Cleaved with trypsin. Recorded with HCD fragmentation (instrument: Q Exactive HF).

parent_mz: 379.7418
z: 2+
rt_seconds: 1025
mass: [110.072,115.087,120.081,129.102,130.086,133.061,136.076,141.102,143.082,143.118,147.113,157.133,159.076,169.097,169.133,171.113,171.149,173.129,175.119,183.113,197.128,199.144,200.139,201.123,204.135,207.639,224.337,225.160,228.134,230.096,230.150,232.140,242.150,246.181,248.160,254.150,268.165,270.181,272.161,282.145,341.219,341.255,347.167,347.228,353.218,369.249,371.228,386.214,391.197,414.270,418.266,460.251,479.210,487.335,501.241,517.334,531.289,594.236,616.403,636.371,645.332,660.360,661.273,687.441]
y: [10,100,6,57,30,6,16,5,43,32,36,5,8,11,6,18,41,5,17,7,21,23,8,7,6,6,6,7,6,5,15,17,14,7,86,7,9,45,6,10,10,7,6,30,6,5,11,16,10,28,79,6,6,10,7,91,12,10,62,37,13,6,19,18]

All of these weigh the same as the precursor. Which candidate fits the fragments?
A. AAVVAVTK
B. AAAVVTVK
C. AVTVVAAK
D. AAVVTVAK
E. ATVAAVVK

A, peptide AAVVAVTK. How many b and y ions does each candidate match? 10 for A, 6 for B, 5 for C, 8 for D and 4 for E.

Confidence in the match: 99%
Peaks accounted for:
147.11,y1
248.16,y2
347.23,y3
418.27,y4
517.33,y5
616.40,y6
687.44,y7
143.08,b2
242.15,b3
341.22,b4
129.10,y1-H2O
130.09,y1-NH3
230.15,y2-H2O
201.12,y4-NH3^2+
115.09,a2
371.23,precursor-NH3^2+
143.12,int. AV-CO
171.11,int. AV
171.15,int. VV-CO
199.14,int. VV
254.15,int. AVT-H2O
270.18,int. AVV
272.16,int. AVT
369.25,int. VVAV